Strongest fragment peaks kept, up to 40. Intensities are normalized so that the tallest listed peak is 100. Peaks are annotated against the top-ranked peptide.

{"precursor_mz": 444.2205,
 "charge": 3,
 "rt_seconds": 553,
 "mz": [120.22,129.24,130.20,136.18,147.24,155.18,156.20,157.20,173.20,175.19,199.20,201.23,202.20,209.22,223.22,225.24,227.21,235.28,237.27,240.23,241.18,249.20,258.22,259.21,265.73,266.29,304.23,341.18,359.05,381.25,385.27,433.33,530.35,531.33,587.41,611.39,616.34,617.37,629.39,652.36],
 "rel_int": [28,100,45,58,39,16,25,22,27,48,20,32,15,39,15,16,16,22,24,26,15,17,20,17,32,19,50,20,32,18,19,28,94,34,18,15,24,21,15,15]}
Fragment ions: y1 +R 175.19 | y2 +E 304.23 | y3 +E 433.33 | y4 +P 530.35 | y4^2 265.73 | b2 +EK 258.22 | b5 +EEA 587.41 | b2-H2O 240.23 | y4 M+1 531.33
Peptide matches: {"EKEEALTPEER": "firm"}
Matched intensity: 30%
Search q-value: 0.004
Protein: Eukaryotic translation initiation factor 3 subunit J (LOC409796, A0A7M7R9P3)
Organism: Apis mellifera
Residues the ladder does not order: E1-K2, E3-A5, L6-T7

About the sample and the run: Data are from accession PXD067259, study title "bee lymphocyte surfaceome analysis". This one is from Apis mellifera. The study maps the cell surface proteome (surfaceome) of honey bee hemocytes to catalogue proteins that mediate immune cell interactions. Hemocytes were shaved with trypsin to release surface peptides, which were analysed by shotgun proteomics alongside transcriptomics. Recorded for this sample: material: hemocytes; extract: cell-surface tryptic shaving peptides. The protein sample was treated with trypsin for digestion. Measured on Orbitrap Exploris 240 (HCD). Expect fragment mass errors of up to 0.5 m/z.